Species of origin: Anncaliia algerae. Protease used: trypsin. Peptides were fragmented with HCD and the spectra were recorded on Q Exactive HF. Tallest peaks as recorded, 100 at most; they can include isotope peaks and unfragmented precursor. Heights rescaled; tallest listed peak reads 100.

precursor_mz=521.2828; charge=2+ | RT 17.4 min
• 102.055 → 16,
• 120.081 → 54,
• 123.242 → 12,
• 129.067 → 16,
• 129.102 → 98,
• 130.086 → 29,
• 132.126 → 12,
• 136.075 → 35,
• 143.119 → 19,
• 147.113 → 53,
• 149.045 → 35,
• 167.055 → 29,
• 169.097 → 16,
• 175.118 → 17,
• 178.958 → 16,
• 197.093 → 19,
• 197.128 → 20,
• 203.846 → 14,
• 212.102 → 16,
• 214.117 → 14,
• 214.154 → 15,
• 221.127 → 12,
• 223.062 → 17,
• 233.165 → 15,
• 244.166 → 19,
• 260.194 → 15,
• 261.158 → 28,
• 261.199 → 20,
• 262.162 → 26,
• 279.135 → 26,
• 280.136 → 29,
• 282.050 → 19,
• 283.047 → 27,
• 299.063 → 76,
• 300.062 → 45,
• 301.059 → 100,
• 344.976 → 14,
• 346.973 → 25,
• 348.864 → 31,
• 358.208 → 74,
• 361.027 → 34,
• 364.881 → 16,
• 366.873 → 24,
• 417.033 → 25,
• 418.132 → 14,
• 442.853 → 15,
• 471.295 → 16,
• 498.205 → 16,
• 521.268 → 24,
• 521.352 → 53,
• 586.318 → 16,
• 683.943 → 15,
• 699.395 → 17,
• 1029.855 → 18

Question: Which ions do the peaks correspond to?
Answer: 147.113 = y1 +K | 261.158 = y2 +N | 358.208 = y3 +P | 471.295 = y4 +L | 586.318 = y5 +D | 699.395 = y6 +I | 214.117 = b2 +VN | 129.102 = y1-H2O | 130.086 = y1-NH3 | 197.093 = b2-NH3 | 102.055 = imm E

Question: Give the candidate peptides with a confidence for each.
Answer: VNEIDLPNK [secure]

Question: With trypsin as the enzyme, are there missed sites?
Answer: It has none.

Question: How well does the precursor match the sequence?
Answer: m/z (calc) = 521.2824; error = +0.8 ppm.

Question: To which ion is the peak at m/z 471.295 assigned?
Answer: m/z 471.295 is due to y4, that is, the last 4 residues (LPNK), charge 1+.

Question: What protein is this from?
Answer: Uncharacterized protein (H312_00926, A0A059F3E7), residues 212 to 220.